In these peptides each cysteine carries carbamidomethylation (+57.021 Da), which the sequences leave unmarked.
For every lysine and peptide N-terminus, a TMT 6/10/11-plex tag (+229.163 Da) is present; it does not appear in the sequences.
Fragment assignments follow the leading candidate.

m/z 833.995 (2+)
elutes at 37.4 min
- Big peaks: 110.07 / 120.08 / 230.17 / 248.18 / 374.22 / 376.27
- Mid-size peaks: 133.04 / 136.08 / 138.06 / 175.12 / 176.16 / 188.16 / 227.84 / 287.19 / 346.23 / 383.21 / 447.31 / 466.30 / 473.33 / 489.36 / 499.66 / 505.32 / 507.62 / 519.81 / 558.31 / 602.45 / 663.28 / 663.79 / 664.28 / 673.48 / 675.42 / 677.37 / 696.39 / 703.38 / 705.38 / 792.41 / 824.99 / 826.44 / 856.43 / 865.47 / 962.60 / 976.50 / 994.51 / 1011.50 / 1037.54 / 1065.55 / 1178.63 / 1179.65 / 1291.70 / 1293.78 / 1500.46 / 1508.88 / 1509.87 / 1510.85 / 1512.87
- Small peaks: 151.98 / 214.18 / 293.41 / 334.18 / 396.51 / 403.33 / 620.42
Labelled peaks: 376.27 [y(1)]; 489.36 [y(2)]; 602.45 [y(3)]; 673.48 [y(4)]; 962.60 [y(7)]; 1293.78 [y(10)]; 287.19 [b(1)]; 374.22 [b(2)]; 558.31 [b(4)]; 705.38 [b(5)]; 792.41 [b(6)]; 994.51 [b(8)]; 1065.55 [b(9)]; 1178.63 [b(10)]; 1291.70 [b(11)]; 976.50 [b(8)-H2O]; 346.23 [a(2)]; 824.99 [precursor-H2O 2+]; 120.08 [Imm-F]; 230.17 [tag ion]
Possible identities:
1. GSPSFSTTALLK (0.99)
Molecular formula: C70[13C]8H129N15[15N]2O22
Matched intensity: 47%
Cleavages seen: 9 of 11
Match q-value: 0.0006
Observed mass: 1665.975 Da
Order not fixed by the main ion series: P3-S4

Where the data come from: The sample was taken from Homo sapiens. Peptides were generated by digestion with trypsin. How were the spectra acquired? On Orbitrap Exploris 480, using HCD.